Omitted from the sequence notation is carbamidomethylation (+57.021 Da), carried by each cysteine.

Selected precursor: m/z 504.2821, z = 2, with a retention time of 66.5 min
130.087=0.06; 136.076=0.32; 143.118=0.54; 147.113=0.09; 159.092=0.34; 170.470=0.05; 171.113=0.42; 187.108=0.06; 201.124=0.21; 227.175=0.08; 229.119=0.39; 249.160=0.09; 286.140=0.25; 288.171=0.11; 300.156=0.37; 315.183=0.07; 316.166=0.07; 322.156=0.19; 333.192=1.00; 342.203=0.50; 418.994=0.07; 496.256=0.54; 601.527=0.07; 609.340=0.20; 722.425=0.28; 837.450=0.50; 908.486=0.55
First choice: VADLLYWK (0.99)
PTMs: none
Molecular formula: C50H74N10O12
Precursor error: +0.9 ppm
Share of listed intensity explained: 91%
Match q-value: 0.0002
Protein: Reticulon-2 (Rtn2, O70622)
Organism: Mus musculus
Measured neutral mass: 1006.550 Da
Peaks accounted for: y_1+ 147.113, y_2+ 333.192, y_3+ 496.256, y_4+ 609.340, y_5+ 722.425, y_6+ 837.450, y_7+ 908.486, b_2+ 171.113, b_3+ 286.140, y_1-NH3+ 130.087, y_2-H2O+ 315.183, y_2-NH3+ 316.166, a_2+ 143.118, internal DL-CO 201.124, internal LL 227.175, internal DL 229.119, internal ADL 300.156, internal DLL 342.203, immonium Y 136.076, immonium W 159.092

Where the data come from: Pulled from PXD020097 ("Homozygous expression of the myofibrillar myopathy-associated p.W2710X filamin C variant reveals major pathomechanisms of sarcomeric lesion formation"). The material is from Mus musculus. The sample: material: soleus muscle fiber sarcoplasm, laser-microdissected; extract: tryptic digest. Digestion enzyme: trypsin. Instrument used: Q Exactive.